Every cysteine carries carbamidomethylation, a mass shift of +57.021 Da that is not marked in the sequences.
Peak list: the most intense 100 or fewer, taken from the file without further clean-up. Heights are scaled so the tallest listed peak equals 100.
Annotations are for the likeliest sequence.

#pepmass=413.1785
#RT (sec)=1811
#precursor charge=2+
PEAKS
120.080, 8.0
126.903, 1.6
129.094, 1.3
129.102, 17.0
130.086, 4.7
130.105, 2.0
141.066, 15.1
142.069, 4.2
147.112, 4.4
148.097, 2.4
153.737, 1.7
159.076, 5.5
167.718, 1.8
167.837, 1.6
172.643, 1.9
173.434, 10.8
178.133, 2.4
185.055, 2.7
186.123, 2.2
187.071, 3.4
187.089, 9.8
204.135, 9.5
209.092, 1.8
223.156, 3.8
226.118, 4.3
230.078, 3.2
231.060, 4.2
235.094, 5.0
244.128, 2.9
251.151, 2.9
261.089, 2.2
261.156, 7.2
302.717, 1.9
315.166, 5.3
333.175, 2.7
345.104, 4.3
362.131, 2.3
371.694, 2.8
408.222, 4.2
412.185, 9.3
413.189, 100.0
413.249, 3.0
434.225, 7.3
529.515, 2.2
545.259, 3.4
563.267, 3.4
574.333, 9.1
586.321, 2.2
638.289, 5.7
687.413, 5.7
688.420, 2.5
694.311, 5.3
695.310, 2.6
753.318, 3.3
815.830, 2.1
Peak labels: y1-H2O+ 129.102, y1-NH3+ 130.086, y1-H2O+ isotope 130.105, y1+ 147.112, y2-H2O+ 186.123, y2+ 204.135, a2+ 235.094, y3-H2O+ 315.166, y3+ 333.175, y4+ 434.225, y5-H2O+ 545.259, y5+ 563.267, y6+ 694.311, y6+ isotope 695.310
Proposed sequence: MMETEGK
Chance of being right: 0.99
Mods: none | Theoretical neutral mass: 824.3408 Da | Precursor mass error: +2.0 ppm | Explained intensity: 22% | Backbone bonds with an ion: 6 of 6 | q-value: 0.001 | Organism: Mus musculus | Measured neutral mass: 824.342 Da | Stretches of unproven order: none

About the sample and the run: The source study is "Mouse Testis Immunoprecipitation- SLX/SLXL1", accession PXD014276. Source species: Mus musculus. Recorded for this sample: material: testis lysate; treatment: SLX/SLXL1 antibody immunoprecipitation. Proteolysis: trypsin. The technique used to fragment the peptides was HCD.